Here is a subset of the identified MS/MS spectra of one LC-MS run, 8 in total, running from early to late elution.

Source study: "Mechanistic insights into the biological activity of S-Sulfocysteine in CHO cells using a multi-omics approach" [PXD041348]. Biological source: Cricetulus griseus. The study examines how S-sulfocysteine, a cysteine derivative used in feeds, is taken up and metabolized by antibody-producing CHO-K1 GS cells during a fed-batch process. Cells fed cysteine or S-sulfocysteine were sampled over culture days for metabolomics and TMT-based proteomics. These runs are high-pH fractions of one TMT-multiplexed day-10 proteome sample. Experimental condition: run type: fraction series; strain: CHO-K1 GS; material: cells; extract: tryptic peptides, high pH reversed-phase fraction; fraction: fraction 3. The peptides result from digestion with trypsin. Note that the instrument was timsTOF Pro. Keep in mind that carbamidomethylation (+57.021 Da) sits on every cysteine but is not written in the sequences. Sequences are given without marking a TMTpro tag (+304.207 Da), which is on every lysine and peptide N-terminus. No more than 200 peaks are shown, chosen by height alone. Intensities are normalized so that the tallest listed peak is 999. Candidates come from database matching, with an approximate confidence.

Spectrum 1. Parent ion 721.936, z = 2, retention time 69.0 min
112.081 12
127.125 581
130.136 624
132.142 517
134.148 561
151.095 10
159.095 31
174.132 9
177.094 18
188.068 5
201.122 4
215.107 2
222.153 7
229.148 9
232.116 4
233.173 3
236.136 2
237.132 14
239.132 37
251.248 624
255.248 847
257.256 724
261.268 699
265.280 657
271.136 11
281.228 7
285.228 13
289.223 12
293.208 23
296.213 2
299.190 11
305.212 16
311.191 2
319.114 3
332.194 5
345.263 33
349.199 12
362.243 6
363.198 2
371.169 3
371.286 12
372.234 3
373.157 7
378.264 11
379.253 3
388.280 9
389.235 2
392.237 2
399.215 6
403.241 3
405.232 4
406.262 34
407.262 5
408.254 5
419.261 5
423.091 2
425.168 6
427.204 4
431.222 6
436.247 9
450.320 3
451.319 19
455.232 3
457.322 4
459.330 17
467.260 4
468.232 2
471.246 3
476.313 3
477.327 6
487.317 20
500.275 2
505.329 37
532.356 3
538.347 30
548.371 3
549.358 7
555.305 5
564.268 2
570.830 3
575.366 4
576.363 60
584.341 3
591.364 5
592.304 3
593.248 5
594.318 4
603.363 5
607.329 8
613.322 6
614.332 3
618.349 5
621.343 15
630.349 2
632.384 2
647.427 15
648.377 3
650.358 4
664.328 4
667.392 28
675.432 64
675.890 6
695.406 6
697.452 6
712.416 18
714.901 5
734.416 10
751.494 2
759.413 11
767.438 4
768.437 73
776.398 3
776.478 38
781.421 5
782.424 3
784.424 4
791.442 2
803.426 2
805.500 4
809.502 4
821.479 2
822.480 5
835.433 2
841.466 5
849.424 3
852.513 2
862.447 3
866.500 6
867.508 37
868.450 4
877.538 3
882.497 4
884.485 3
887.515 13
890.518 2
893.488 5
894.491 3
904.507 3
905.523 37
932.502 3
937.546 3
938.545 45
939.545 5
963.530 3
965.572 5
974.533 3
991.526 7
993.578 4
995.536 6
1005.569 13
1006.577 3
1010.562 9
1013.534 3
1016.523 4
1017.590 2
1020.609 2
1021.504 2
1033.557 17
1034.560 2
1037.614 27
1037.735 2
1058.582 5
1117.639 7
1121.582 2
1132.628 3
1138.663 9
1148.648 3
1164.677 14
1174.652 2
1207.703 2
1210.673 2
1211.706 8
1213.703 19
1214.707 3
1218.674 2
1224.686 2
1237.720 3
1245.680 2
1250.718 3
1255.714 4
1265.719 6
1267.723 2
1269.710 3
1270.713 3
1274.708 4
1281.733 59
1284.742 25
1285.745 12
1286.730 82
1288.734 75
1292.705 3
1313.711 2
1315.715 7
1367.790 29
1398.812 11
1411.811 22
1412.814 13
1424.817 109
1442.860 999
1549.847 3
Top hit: TVAVTESK 90%
Formula: C51[13C]14H113N11[15N]4O20 | Monoisotopic mass: 1441.8637 Da
Peak assignments: tag reporter at 127.125 | tag reporter at 130.136 | tag reporter at 132.142 | tag reporter at 134.148 | intact tag at 305.212 | a1 at 378.264 | b1 at 406.262 | b1 isotope at 407.262 | y1 at 451.319 | b2-H2O at 487.317 | b2 at 505.329 | y2 at 538.347 | a3 at 548.371 | b3 at 576.363 | y3 at 667.392 | b4 at 675.432 | y4 at 768.437 | b5 at 776.478 | y5 at 867.508 | b6-H2O at 887.515 | b6 at 905.523 | y6 at 938.545 | y6 isotope at 939.545 | y7 at 1037.614 | prec at 1442.860

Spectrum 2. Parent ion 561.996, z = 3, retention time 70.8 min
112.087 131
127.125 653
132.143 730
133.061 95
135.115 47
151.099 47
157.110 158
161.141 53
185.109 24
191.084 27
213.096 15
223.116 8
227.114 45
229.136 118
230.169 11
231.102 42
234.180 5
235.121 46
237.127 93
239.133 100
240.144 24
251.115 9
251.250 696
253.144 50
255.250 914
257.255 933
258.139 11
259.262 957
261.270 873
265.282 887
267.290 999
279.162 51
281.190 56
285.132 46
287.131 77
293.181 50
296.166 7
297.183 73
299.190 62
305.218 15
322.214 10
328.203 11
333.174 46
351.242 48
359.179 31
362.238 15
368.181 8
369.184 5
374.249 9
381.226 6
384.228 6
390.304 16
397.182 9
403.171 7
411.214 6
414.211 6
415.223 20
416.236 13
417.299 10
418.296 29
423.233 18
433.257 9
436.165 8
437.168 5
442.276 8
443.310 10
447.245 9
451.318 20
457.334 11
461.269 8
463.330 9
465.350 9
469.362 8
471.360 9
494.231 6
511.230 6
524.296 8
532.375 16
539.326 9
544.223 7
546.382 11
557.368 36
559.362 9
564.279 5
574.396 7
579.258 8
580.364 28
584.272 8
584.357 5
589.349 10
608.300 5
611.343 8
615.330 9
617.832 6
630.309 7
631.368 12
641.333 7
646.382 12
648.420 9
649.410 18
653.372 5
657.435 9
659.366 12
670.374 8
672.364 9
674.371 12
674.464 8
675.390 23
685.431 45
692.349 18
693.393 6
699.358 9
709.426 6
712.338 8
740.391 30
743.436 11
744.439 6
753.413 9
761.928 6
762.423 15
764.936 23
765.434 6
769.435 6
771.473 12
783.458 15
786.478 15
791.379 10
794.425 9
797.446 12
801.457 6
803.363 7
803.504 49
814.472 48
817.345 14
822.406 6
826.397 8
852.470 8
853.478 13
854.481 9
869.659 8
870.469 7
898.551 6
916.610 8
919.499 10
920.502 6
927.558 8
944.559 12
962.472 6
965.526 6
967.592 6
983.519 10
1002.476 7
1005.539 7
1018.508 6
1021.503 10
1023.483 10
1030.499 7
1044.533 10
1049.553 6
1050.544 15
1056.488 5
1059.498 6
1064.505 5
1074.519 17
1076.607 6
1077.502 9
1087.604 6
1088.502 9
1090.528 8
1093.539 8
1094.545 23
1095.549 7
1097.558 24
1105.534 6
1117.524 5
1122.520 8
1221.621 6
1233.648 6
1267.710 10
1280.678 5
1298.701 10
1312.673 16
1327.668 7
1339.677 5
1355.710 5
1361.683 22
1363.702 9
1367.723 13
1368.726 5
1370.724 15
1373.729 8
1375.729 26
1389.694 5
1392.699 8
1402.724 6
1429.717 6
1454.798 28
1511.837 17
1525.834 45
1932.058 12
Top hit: LRQELCEK 90%
Formula: C60[13C]14H128N16[15N]4O21S | Monoisotopic mass: 1682.9635 Da
Peak assignments: Imm-R-NH3 at 112.087 | tag reporter at 127.125 | tag reporter at 132.143 | a1 at 390.304 | b1 at 418.296 | y1 at 451.318 | b2-NH3 at 557.368 | b2 at 574.396 | y2 at 580.364 | a3 at 674.464 | b3-NH3 at 685.431 | y3 at 740.391 | b4-NH3 at 814.472 | y4 at 853.478 | y4 isotope at 854.481 | b5-NH3 at 927.558 | b6-NH3 at 1087.604 | y6-NH3 at 1093.539 | b7 at 1233.648

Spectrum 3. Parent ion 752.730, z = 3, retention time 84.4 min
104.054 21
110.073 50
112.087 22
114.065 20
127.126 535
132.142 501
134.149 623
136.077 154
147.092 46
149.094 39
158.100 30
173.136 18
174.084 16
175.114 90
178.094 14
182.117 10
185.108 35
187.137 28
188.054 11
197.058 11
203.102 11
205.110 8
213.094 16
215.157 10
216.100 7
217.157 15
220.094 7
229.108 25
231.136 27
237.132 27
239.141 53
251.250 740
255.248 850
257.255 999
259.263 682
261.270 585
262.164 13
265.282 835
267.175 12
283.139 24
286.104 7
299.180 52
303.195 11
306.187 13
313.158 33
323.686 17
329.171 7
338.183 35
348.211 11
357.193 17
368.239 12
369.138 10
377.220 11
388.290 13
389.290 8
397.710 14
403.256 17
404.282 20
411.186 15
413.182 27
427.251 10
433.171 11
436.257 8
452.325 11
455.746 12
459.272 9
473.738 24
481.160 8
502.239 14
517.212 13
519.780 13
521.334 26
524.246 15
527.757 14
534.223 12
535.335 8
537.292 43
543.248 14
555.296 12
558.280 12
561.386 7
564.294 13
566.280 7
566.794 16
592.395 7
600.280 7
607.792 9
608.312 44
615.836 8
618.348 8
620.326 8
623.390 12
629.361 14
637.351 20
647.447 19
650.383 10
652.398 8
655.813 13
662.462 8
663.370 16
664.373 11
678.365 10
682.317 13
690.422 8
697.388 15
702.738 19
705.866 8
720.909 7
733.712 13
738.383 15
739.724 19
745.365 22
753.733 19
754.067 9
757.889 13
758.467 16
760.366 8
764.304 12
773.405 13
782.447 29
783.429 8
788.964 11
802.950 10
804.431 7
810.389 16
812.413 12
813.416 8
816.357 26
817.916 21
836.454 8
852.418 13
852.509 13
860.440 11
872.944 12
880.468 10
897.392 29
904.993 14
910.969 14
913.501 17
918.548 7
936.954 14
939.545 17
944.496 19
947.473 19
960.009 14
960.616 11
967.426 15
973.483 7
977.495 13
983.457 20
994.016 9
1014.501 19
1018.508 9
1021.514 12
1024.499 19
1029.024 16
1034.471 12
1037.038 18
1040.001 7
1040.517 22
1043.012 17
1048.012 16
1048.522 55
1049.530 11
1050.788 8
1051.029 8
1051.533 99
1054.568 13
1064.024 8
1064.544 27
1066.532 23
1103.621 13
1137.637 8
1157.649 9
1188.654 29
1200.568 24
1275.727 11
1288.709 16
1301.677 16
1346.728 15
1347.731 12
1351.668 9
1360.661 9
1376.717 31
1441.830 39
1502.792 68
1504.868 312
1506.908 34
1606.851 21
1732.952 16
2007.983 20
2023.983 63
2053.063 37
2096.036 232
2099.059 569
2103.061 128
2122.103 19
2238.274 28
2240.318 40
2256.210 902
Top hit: MTITEQKYEGEYR 90%
Formula: C87[13C]14H160N20[15N]4O31S | Monoisotopic mass: 2255.1753 Da
Peak assignments: Imm-M at 104.054 | Imm-R-NH3 at 112.087 | tag reporter at 127.126 | tag reporter at 132.142 | tag reporter at 134.149 | Imm-Y at 136.077 | y2 at 338.183 | b1 at 436.257 | y4 at 524.246 | y7-H2O++ at 615.836 | b3 at 650.383 | y6 at 816.357 | y11++ at 860.440 | b5 at 880.468 | y12++ at 910.969 | b11++ at 960.009 | y8 at 1376.717 | b9 at 1732.952

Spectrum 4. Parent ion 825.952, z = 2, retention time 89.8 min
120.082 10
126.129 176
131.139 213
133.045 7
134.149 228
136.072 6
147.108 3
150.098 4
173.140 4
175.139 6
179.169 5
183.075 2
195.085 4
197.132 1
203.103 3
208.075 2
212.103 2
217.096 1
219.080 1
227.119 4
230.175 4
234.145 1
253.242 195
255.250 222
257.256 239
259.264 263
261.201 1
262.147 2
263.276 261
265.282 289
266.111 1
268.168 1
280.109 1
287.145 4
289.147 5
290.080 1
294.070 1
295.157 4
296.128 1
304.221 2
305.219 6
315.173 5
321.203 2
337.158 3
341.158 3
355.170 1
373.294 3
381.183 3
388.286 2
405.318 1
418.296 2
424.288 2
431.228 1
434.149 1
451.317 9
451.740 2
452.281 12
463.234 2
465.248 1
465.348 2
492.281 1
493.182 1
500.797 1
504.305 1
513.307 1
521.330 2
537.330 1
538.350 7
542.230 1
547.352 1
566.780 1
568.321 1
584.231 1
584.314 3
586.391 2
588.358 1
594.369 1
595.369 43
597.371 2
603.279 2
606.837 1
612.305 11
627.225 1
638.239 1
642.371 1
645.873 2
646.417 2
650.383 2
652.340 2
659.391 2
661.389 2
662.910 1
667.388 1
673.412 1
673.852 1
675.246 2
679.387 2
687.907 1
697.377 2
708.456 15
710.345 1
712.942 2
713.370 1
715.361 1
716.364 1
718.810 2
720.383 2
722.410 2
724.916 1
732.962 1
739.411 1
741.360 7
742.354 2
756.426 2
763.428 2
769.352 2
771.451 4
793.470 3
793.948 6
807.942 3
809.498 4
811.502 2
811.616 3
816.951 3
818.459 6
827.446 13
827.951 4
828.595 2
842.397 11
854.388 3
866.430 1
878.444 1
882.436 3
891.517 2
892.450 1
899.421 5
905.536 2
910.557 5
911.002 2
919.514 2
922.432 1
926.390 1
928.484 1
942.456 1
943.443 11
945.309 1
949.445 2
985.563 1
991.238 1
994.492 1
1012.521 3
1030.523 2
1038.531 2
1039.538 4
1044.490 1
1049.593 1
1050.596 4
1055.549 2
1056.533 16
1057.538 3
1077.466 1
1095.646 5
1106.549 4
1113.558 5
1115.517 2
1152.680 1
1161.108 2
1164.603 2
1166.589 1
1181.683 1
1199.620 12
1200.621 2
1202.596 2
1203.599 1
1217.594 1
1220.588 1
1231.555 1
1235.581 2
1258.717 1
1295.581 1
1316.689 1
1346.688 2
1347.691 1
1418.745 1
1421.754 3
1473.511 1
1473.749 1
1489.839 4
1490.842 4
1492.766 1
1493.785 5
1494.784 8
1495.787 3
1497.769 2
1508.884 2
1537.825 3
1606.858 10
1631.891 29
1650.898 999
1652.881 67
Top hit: FCETTIGSK 90%
Formula: C60[13C]14H121N13[15N]4O22S | Monoisotopic mass: 1649.8944 Da
Peak assignments: Imm-F at 120.082 | tag reporter at 126.129 | tag reporter at 131.139 | tag reporter at 134.149 | a1 at 424.288 | y1 at 451.317 | b1 at 452.281 | y2-NH3 at 521.330 | y2 at 538.350 | a2 at 584.314 | y3 at 595.369 | b2 at 612.305 | y4 at 708.456 | b3 at 741.360 | y5 at 809.498 | prec-H2O++ at 816.951 | b4 at 842.397 | y6 at 910.557 | b5 at 943.443 | b6-H2O at 1038.531 | b6 at 1056.533 | b6 isotope at 1057.538 | b7 at 1113.558 | y8 at 1199.620 | y8 isotope at 1200.621 | prec at 1650.898

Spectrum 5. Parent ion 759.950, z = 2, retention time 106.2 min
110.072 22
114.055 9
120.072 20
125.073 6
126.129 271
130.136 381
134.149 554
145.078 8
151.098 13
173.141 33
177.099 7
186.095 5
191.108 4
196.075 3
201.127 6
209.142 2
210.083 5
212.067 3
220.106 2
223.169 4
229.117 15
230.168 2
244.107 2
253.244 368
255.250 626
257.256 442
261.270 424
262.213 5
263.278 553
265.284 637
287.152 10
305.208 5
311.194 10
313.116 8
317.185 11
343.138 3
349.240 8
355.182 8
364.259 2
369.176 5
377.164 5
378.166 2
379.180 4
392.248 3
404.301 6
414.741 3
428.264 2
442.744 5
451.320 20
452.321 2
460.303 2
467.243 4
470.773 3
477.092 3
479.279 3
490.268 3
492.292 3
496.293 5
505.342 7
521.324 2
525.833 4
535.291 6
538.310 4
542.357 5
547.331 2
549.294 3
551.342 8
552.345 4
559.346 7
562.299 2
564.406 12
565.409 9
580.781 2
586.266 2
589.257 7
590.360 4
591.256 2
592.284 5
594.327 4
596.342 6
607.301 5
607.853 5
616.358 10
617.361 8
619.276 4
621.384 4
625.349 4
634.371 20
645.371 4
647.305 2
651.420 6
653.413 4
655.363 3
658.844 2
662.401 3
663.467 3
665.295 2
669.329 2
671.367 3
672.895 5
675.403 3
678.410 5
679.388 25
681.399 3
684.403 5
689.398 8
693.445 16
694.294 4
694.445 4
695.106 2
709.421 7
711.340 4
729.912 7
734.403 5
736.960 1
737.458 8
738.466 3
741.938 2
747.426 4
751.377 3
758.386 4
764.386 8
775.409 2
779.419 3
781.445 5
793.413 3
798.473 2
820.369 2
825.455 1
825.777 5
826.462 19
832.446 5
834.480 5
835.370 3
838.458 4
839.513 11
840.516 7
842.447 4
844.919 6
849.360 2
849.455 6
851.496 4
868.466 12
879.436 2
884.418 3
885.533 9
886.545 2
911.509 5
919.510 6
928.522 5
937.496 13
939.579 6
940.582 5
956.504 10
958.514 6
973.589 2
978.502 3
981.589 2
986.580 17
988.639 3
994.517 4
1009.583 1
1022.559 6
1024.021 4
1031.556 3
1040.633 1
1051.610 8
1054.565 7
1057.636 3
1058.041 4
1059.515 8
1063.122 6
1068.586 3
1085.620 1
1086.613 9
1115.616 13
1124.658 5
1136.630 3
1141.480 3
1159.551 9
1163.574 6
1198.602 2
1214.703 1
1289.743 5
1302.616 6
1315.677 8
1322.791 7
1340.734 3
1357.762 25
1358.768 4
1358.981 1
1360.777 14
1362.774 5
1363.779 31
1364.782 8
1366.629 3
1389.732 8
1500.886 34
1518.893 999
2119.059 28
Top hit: VETFSSLK 90%
Formula: C57[13C]14H117N11[15N]4O20 | Monoisotopic mass: 1517.8950 Da
Peak assignments: tag reporter at 126.129 | tag reporter at 130.136 | tag reporter at 134.149 | y1 at 451.320 | y1 isotope at 452.321 | y2 at 564.406 | y2 isotope at 565.409 | b3-H2O at 616.358 | b3-H2O isotope at 617.361 | b3 at 634.371 | b4 at 781.445 | b5 at 868.466 | y5 at 885.533 | b6-H2O at 937.496 | y6 at 986.580 | b7 at 1068.586 | y7 at 1115.616 | prec at 1518.893

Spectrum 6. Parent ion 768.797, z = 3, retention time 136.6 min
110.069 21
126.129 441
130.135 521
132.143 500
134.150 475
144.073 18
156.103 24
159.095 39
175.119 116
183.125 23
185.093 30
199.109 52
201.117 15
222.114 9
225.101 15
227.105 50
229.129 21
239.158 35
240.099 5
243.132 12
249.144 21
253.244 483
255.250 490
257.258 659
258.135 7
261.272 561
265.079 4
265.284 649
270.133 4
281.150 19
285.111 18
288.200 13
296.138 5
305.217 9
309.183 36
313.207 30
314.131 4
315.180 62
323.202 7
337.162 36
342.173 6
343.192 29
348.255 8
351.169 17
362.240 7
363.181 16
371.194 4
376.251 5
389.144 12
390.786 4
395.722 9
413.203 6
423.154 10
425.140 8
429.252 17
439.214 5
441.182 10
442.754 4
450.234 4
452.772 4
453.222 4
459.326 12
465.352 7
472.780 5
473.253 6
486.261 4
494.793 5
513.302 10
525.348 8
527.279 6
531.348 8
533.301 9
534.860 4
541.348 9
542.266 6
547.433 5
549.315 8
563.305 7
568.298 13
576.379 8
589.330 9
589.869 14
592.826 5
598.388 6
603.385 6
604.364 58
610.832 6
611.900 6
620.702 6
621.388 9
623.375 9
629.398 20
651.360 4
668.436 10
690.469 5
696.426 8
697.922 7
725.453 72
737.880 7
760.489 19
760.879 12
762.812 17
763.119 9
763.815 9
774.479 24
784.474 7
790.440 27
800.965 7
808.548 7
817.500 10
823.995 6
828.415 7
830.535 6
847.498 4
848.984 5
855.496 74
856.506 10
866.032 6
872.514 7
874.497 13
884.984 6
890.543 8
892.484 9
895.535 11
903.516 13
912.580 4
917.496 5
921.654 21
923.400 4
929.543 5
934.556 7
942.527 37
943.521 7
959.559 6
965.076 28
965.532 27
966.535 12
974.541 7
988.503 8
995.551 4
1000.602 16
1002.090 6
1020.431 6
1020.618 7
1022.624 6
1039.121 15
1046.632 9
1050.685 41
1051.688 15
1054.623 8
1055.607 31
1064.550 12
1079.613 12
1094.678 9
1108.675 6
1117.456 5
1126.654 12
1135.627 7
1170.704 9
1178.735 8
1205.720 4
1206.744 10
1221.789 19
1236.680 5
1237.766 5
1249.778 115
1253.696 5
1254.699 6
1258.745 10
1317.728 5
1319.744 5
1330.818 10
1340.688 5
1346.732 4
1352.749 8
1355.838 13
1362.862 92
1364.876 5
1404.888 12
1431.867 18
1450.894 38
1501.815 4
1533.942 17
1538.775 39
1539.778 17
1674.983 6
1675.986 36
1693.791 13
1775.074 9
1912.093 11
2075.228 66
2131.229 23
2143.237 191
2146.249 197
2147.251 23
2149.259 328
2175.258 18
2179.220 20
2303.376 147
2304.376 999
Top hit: AKLEQALSPEVLELR 90%
Formula: C91[13C]14H180N22[15N]4O30 | Monoisotopic mass: 2303.3710 Da
Peak assignments: tag reporter at 126.129 | tag reporter at 130.135 | tag reporter at 132.143 | tag reporter at 134.150 | y1 at 175.119 | y2 at 288.200 | intact tag at 305.217 | a1 at 348.255 | b1 at 376.251 | y4-NH3 at 513.302 | b5++ at 589.869 | y5 at 629.398 | b8++ at 725.453 | prec-NH3+++ at 763.119 | b2 at 808.548 | y7 at 855.496 | y7 isotope at 856.506 | b3 at 921.654 | y8 at 942.527 | y14++ at 965.076 | b13-NH3++ at 1000.602 | b4 at 1050.685 | b4 isotope at 1051.688 | y9 at 1055.607 | y10 at 1126.654 | b5 at 1178.735 | a6 at 1221.789 | y11-H2O at 1236.680 | b6 at 1249.778 | y11 at 1254.699 | b7 at 1362.862 | b8-H2O at 1431.867 | b10 at 1675.986 | b11 at 1775.074 | y14-NH3 at 1912.093 | prec at 2304.376

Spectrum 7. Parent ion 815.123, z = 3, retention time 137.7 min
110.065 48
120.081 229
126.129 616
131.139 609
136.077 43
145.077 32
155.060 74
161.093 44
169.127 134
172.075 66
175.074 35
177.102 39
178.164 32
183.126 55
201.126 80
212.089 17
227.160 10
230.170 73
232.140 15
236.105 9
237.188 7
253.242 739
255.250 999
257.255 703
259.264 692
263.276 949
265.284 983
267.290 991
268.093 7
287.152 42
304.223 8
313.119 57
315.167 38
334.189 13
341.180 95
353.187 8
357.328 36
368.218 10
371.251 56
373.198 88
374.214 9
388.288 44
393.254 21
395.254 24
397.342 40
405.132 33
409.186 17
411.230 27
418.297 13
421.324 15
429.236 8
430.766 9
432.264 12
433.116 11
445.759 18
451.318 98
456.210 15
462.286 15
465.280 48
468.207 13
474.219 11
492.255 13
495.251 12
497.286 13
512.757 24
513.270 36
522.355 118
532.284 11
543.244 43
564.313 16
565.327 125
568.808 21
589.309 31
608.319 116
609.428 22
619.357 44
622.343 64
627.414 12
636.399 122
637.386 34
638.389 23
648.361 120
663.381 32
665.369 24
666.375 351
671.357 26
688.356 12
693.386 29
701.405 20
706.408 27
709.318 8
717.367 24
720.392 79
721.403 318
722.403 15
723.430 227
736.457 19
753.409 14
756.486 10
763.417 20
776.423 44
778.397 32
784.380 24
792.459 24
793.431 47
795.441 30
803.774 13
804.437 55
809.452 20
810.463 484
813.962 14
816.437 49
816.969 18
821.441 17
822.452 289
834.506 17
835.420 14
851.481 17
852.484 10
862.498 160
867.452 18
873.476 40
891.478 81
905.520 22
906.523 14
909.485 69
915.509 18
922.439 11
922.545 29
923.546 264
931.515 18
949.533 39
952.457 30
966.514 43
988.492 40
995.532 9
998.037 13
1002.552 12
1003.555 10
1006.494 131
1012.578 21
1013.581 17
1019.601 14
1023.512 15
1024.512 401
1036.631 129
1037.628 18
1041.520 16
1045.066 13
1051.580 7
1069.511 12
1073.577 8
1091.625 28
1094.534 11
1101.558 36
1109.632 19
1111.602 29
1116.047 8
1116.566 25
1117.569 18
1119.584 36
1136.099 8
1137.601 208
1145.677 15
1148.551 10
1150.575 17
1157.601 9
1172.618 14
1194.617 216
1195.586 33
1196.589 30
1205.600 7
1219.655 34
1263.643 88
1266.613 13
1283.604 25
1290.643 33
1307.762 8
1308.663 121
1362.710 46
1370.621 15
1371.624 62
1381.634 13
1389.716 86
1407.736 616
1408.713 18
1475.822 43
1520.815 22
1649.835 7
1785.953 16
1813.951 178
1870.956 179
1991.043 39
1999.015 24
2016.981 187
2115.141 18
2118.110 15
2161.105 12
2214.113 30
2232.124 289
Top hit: STDLTSDLGNVLISSNAK 99%
Formula: C92[13C]14H181N23[15N]4O37 | Monoisotopic mass: 2442.3463 Da
Peak assignments: tag reporter at 126.129 | tag reporter at 131.139 | y1 at 451.318 | y2 at 522.355 | b3 at 608.319 | y3 at 636.399 | y4-NH3 at 706.408 | b4 at 721.403 | b4 isotope at 722.403 | y4 at 723.430 | y5-H2O at 792.459 | y5-NH3 at 793.431 | b5-H2O at 804.437 | prec-NH3+++ at 809.452 | y5 at 810.463 | b5 at 822.452 | b6-H2O at 891.478 | b6 at 909.485 | y6 at 923.546 | b7-H2O at 1006.494 | y7-NH3 at 1019.601 | b7 at 1024.512 | y7 at 1036.631 | y7 isotope at 1037.628 | b8-H2O at 1119.584 | b8 at 1137.601 | b9 at 1194.617 | b10-H2O at 1290.643 | b10 at 1308.663 | b11-H2O at 1389.716 | b11 at 1407.736 | b12 at 1520.815

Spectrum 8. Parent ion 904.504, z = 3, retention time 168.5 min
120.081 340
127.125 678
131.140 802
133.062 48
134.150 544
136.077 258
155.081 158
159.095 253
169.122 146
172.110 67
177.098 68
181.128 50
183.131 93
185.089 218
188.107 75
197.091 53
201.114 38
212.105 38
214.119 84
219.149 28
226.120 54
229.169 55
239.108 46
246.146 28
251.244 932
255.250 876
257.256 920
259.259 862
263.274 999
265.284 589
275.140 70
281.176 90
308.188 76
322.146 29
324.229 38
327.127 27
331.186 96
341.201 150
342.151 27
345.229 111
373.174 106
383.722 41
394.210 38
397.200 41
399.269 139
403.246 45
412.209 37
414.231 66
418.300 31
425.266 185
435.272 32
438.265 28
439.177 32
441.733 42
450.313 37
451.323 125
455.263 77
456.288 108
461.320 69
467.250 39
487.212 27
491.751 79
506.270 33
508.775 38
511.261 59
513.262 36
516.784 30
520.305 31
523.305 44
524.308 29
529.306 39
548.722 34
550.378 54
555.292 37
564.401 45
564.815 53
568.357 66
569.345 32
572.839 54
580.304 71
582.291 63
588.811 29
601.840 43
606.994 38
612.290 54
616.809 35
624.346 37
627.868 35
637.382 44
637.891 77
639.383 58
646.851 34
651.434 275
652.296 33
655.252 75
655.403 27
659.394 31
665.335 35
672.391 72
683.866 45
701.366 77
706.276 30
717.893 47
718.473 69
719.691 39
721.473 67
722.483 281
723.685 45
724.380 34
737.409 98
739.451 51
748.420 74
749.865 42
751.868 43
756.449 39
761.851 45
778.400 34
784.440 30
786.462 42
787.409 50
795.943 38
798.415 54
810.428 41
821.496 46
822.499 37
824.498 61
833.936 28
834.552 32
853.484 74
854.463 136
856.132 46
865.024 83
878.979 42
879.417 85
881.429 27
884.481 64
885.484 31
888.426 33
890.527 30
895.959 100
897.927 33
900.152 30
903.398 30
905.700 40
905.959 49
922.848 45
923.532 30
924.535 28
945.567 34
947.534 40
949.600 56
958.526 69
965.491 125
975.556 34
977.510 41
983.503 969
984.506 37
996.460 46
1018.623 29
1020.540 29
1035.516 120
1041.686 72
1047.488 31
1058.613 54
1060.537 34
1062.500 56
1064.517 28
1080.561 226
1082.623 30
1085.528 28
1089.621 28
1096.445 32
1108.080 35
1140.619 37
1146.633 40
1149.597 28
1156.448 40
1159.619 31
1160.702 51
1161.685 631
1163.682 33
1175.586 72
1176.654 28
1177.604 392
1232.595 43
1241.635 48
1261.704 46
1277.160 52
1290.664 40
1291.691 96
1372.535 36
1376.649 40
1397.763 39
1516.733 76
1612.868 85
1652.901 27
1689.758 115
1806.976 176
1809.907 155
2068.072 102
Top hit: SFSLDEPPLFIPDNIATVK 99%
Formula: C114[13C]14H201N23[15N]4O36 | Monoisotopic mass: 2710.5079 Da
Peak assignments: Imm-F at 120.081 | tag reporter at 127.125 | tag reporter at 131.140 | tag reporter at 134.150 | y1 at 451.323 | y2 at 550.378 | y8-NH3++ at 572.839 | y9++ at 637.891 | y3 at 651.434 | y4 at 722.483 | b5 at 854.463 | y13++ at 865.024 | y6 at 949.600 | b6-H2O at 965.491 | b6 at 983.503 | b6 isotope at 984.506 | b7 at 1080.561 | b8-H2O at 1159.619 | y8 at 1161.685 | b8 at 1177.604